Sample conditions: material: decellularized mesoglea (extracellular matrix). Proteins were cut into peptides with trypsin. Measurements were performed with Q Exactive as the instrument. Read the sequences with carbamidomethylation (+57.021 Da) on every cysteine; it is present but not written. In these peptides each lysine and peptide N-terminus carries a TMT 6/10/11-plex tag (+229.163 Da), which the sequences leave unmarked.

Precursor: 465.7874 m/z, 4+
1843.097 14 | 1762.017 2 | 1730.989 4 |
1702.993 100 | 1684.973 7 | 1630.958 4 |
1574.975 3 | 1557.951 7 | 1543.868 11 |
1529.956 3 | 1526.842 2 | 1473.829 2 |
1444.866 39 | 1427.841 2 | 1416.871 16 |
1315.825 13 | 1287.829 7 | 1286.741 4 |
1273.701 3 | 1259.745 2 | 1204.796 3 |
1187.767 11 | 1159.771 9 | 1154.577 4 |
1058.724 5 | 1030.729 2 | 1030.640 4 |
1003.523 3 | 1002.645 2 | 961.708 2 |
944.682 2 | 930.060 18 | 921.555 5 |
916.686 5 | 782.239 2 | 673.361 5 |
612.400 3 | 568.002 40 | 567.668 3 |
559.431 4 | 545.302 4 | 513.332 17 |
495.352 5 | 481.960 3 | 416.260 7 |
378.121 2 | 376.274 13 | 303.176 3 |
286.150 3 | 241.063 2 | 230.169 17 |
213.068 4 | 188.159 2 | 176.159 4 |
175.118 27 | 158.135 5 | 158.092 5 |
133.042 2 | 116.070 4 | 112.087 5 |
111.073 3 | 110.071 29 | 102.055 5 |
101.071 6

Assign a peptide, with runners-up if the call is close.
KKNEQEIQR, 99%

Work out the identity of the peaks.
| m/z | ion |
|---|---|
| 101.071 | Imm-Q |
| 102.055 | Imm-E |
| 112.087 | Imm-R-NH3 |
| 158.092 | y1-NH3 |
| 175.118 | y1 |
| 230.169 | cleaved tag |
| 286.150 | y2-NH3 |
| 303.176 | y2 |
| 416.260 | y3 |
| 545.302 | y4 |
| 559.431 | a1 |
| 673.361 | y5 |
| 916.686 | a2 |
| 944.682 | b2 |
| 1030.729 | a3 |
| 1058.724 | b3 |
| 1159.771 | a4 |
| 1187.767 | b4 |
| 1273.701 | y8 |
| 1287.829 | a5 |
| 1315.825 | b5 |
| 1416.871 | a6 |
| 1427.841 | b6-NH3 |
| 1444.866 | b6 |
| 1529.956 | a7 |
| 1557.951 | b7 |

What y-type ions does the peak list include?
y1, y2, y3, y4, y5 and y8.

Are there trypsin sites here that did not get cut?
Missed after K1 and K2; count 2.